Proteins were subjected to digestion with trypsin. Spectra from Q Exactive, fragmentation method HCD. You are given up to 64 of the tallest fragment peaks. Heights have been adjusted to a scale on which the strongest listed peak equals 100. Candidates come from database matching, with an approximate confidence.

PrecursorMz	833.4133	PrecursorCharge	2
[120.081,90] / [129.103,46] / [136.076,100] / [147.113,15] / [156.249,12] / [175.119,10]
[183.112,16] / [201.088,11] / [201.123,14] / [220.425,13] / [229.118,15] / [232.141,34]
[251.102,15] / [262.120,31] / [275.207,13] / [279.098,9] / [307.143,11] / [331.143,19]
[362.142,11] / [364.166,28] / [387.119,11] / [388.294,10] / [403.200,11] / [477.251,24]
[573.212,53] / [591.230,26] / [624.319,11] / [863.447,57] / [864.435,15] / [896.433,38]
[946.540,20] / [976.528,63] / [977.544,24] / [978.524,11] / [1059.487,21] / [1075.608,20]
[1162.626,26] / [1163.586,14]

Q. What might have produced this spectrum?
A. [-17.0265]-QMFNSVISSGEDIKK
Probability correct: 0.99

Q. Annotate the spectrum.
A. 120.081: imm(F) | 976.528: y9 | 863.447: y8 | 573.212: b5-H2O | 129.103: y1-H2O | 591.230: b5 | 1162.626: y11 | 1075.608: y10 | 147.113: y1 | 275.207: y2 | 388.294: y3